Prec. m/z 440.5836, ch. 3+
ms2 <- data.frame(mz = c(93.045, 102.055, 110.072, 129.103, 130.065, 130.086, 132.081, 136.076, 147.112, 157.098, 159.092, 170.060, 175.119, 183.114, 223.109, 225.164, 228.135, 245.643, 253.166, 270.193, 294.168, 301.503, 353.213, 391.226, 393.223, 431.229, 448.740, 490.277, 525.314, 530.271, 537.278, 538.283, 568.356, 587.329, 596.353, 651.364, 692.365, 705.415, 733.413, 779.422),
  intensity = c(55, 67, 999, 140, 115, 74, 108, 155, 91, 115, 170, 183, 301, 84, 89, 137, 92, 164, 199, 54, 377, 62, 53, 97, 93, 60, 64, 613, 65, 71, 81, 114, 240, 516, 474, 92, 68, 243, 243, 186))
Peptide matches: {"IRPSAAHPPFAR": 0.99}
Modified residues: none
Chemical formula: C60H94N20O14
Monoisotopic mass: 1318.7258 Da
Bond coverage: 7 of 11
Precursor neutral mass: 1318.729 Da
Order not fixed by the main ion series: I1-R2, P3-A5, F10-A11
Marked peaks: y1 175.12; y3 393.22; y4 490.28; y4++ 245.64; y5 587.33; y5++ 294.17; b2 270.19; b5 525.31; b6 596.35; b7 733.41; b2-NH3 253.17; a6 568.36; a7 705.42; immonium H 110.07

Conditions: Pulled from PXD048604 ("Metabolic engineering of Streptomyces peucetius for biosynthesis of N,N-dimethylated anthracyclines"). organism=Streptomyces peucetius subsp. caesius. The digestion used trypsin. Mass spectrometer: Q Exactive HF. Fragmentation method: HCD.